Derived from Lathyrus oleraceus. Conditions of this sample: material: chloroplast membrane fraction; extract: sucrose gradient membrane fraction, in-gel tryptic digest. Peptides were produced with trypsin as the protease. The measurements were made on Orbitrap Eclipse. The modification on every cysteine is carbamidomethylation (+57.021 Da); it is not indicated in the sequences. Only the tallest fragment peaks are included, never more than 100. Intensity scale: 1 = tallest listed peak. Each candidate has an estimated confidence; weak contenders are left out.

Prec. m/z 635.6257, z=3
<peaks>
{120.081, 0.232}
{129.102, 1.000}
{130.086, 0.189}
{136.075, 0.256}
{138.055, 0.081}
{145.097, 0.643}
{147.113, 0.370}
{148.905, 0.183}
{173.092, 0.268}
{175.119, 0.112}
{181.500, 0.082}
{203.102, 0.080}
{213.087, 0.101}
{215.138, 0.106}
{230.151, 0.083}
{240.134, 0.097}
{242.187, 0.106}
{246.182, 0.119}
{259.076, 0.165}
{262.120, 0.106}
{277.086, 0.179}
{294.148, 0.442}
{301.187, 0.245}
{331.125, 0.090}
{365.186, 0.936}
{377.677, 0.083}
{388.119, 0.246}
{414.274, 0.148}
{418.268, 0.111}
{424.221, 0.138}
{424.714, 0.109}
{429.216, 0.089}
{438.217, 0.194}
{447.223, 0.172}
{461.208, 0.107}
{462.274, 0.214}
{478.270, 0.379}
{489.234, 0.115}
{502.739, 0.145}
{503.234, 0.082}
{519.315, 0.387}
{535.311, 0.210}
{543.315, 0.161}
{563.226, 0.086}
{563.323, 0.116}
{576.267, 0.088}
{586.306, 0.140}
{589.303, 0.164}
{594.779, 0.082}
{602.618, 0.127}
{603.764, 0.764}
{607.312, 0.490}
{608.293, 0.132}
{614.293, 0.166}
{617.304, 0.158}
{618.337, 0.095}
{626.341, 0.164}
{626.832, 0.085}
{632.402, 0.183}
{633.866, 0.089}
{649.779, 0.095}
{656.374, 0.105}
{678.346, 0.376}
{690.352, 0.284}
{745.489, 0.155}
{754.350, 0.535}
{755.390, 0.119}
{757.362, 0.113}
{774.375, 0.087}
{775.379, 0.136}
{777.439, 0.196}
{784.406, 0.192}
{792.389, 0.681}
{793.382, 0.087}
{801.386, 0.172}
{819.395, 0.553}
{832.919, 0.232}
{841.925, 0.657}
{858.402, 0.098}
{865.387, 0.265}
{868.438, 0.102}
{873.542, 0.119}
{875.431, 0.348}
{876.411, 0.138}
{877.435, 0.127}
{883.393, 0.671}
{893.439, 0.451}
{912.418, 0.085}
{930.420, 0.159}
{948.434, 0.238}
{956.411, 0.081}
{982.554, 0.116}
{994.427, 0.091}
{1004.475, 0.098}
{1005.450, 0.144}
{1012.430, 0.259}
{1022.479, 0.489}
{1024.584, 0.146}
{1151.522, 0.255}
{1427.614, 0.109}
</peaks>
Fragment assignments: 147.113 (y1) | 294.148 (y2) | 365.186 (y3) | 478.270 (y4) | 607.312 (y5) | 754.350 (y6) | 377.677 (y6++) | 883.393 (y7) | 1012.430 (y8) | 242.187 (b2) | 462.274 (b4) | 563.323 (b5) | 678.346 (b6) | 792.389 (b7) | 893.439 (b8) | 447.223 (b8++) | 1022.479 (b9) | 1151.522 (b10) | 576.267 (b10++) | 649.779 (b11++) | 1427.614 (b12) | 129.102 (y1-H2O) | 130.086 (y1-NH3) | 230.151 (y2-CH4SO) | 301.187 (y3-CH4SO) | 414.274 (y4-CH4SO) | 543.315 (y5-CH4SO) | 589.303 (y5-H2O) | 690.352 (y6-CH4SO) | 819.395 (y7-CH4SO) | 865.387 (y7-H2O) | 948.434 (y8-CH4SO) | 994.427 (y8-H2O) | 774.375 (b7-H2O) | 875.431 (b8-H2O) | 876.411 (b8-NH3) | 438.217 (b8-H2O++) | 1004.475 (b9-H2O) | 1005.450 (b9-NH3) | 502.739 (b9-H2O++) | 503.234 (b9-NH3++) | 614.293 (parent-CH4SO+++) | 259.076 (EM[+15.9949]-H2O internal) | 277.086 (EM[+15.9949] internal) | 331.125 (TDN internal) | 461.208 (M[+15.9949]EIA internal) | 136.075 (imm(Y))
Leading candidate: KLGYTDNTEEM[+15.9949]EIAM[+15.9949]K (prob. 99%)
Elemental formula: C79H129N19O31S2
Mass error: +0.5 ppm
Share of listed intensity explained: 59%
Bonds covered: 13 of 15
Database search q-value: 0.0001
Protein: Uncharacterized protein (KIW84_020886, A0A9D5B382)
Species: Pisum sativum
Neutral mass: 1903.855 Da